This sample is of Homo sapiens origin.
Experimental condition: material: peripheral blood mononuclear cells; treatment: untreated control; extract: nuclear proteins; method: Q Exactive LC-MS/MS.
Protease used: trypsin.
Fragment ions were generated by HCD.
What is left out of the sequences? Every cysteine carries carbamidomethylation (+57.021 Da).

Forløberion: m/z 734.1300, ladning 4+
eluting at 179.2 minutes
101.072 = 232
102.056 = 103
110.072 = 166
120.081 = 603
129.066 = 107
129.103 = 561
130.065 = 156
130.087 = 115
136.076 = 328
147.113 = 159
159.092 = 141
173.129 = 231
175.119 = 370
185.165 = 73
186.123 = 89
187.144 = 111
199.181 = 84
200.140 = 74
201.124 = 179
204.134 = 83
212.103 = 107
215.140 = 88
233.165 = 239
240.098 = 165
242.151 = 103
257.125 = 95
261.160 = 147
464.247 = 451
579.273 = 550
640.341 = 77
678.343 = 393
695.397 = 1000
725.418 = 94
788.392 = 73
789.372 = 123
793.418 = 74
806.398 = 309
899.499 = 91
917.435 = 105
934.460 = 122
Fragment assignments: 175.12 y1, 464.25 y4, 579.27 y5, 678.34 y6, 806.40 y7, 934.46 y8, 261.16 b2, 788.39 y7-H2O, 789.37 y7-NH3, 917.44 y8-NH3, 793.42 y13-H2O++, 233.17 a2, 242.15 int. LQ, 257.13 int. QQ, 101.07 Imm-Q, 102.06 Imm-E, 120.08 Imm-F, 159.09 Imm-W
Peptide: FLEQQN[Deamidated]QVLQTKWELLQQVDTSTR (prob. 0.25) or FLEQQNQ[Deamidated]VLQTKWELLQQVDTSTR (prob. 0.15) or FLEQQ[Deamidated]NQVLQTKWELLQQVDTSTR (prob. 0.15) or FLEQ[Deamidated]QNQVLQTKWELLQQVDTSTR (prob. 0.15)
The peaks do not settle the modification site.